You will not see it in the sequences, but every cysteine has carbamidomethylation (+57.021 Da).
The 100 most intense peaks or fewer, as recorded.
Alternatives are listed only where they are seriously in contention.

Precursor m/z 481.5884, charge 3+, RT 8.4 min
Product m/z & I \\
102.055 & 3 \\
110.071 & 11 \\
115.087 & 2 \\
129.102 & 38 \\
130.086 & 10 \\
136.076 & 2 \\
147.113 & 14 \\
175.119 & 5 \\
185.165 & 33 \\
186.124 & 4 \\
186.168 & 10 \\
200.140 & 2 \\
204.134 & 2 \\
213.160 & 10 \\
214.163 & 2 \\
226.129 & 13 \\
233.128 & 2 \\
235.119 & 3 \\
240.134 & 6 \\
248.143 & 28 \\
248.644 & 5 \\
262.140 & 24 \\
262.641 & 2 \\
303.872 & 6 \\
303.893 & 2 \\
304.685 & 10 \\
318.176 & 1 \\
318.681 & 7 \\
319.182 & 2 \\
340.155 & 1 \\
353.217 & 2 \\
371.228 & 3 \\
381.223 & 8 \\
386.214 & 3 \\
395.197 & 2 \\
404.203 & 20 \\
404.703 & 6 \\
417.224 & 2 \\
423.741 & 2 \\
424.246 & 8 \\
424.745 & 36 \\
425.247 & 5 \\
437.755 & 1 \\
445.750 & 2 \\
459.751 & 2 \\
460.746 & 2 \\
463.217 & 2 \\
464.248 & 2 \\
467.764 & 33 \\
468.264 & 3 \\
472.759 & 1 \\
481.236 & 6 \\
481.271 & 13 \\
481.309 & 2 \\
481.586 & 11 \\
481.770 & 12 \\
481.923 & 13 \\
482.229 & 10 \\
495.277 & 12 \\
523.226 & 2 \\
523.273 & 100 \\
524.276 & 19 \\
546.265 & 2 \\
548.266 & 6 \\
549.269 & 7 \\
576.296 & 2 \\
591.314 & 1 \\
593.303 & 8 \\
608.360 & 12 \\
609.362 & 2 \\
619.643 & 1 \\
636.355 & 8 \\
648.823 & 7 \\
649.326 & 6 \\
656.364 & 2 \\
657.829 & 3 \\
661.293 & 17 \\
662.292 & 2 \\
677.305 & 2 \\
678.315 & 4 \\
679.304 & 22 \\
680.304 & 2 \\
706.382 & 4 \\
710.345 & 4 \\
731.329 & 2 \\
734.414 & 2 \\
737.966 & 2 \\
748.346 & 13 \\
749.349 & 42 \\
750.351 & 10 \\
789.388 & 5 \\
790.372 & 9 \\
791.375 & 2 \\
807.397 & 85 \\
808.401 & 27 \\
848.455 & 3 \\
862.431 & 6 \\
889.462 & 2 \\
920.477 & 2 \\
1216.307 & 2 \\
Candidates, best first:
1. TRQHIPYREDK, probability 99%
Modifications: none; Elemental formula: C62H99N21O19; Share of listed intensity explained: 53%; Backbone bonds with an ion: 7 of 10; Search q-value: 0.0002; Measured neutral mass: 1441.743 Da
Ion assignments:
  147.113 y1 +K
  262.140 y2 +D
  710.345 y5 +YRE
  807.397 y6 +P
  404.203 y6++
  920.477 y7 +I
  460.746 y7++
  593.303 y9++ +QH
  386.214 b3 +TRQ
  523.273 b4 +H
  636.355 b5 +I
  318.681 b5++
  591.314 b9++
  648.823 b10++ +D
  129.102 y1-H2O
  130.086 y1-NH3
  789.388 y6-H2O
  790.372 y6-NH3
  395.197 y6-H2O++
  495.277 a4
  608.360 a5
  481.586 p+++
  417.224 int(PYR)
  546.265 int(PYRE)
  661.293 int(PYRED)
  102.055 E immonium
  110.071 H immonium
  136.076 Y immonium
  319.182 b5++ M+1
  404.703 y6++ M+1
  481.923 p+++ M+1
  524.276 b4 M+1
  609.362 a5 M+1
  649.326 b10++ M+1
  662.292 int(PYRED) M+1
  791.375 y6-NH3 M+1
  808.401 y6 M+1
Looks chimeric with: VIAETENGK (2+), giving y2 204.134, b2 213.160, y3 318.176, y5 548.266, y6 677.305, y7 748.346

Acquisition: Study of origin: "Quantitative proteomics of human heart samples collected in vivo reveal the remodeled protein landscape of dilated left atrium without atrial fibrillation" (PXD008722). In terms of species, the sample is from Homo sapiens. The sample: material: right atrium biopsy; clinical group: mitral valve regurgitation; fraction: 9. Digested with trypsin. Measured on Q Exactive (HCD).